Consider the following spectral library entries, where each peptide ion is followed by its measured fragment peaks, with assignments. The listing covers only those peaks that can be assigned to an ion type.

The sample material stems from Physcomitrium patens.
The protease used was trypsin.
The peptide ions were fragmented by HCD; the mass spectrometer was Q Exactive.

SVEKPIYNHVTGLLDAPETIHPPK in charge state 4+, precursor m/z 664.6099
(341.218 100) (y3)
(459.756 67) (y8 2+)
(110.072 58) (imm(H))
(159.113 52) (a2)
(918.507 48) (y8)
(129.102 47) (y1-H2O)
(240.134 40) (internal-EK-H2O)
(833.946 37) (b15 2+)
(244.165 30) (y2)
(187.108 30) (b2)
(719.890 24) (b13 2+)
(692.413 21) (y6)
(578.292 20) (internal-PETIH)
(534.774 20) (b9 2+)
(821.455 17) (y7)
(478.276 14) (y4)
(227.102 13) (internal-PE)
(776.422 13) (b14 2+)
(258.145 13) (internal-EK)
(931.486 12) (b8)
(869.959 12) (b16 2+ 13C)
(199.107 11) (internal-PE-CO)
(584.311 11) (b10 2+)
(229.119 10) (internal-VE)
(869.456 9) (b16 2+)
(1104.575 9) (y10)
(147.113 9) (y1)
(495.271 9) (y9 2+)
(654.841 8) (b12-NH3 2+)
(450.749 8) (y8-H2O 2+)
(316.150 8) (b3)
(591.358 7) (y5)
(272.159 6) (internal-TGL)
(1167.612 6) (b10)
(724.375 6) (internal-PIYNHV)
(612.326 6) (b17 3+)
(982.499 6) (b18 2+)
(235.120 6) (internal-HP)
(102.056 5) (imm(E))
(654.343 5) (b12-H2O 2+)
(136.075 5) (imm(Y))
(130.086 5) (y1-NH3)
(323.208 5) (y3-H2O)
(159.076 5) (internal-TG)
(310.140 5) (internal-PET-H2O)
(989.528 5) (y9)
(226.154 5) (y2-H2O)
(346.709 4) (y6 2+)
(634.840 4) (b11 2+)
(328.148 4) (internal-PET)
(541.296 4) (b5)
(201.124 3) (internal-VT)
(169.097 3) (b2-H2O)
Conf.: very high

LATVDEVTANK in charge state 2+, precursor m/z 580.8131
(776.383 100) (y7)
(157.134 70) (a2)
(185.128 65) (b2)
(433.240 54) (y4)
(976.494 48) (y9)
(875.450 38) (y8)
(1047.521 35) (y10)
(261.154 35) (y2)
(129.102 33) (y1-H2O)
(286.176 24) (b3)
(367.234 21) (b4-H2O)
(515.261 21) (y10-H2O 2+)
(332.196 20) (y3)
Conf.: very high

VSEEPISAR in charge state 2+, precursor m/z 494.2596
(543.324 100) (y5)
(888.442 49) (y8)
(159.113 36) (a2)
(801.406 32) (y7)
(272.165 32) (y5 2+)
(175.120 26) (y1)
(672.366 25) (y6)
(187.107 25) (b2)
(298.138 21) (b3-H2O)
(102.055 21) (imm(E))
(217.081 17) (internal-SE)
(333.186 15) (y3)
(169.097 14) (b2-H2O)
(199.072 14) (internal-SE-H2O)
Conf.: very high

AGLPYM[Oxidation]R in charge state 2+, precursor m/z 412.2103
(518.272 100) (y4-CH4SO)
(291.639 83) (y4 2+)
(582.270 82) (y4)
(136.075 24) (imm(Y))
(485.217 20) (y3)
(259.639 17) (y4-CH4SO 2+)
(421.218 15) (y3-CH4SO)
(101.071 11) (a2)
(129.065 11) (b2)
(242.149 10) (b3)
(258.155 9) (y2-CH4SO)
(158.092 8) (y1-NH3)
(322.152 8) (y2)
Conf.: very high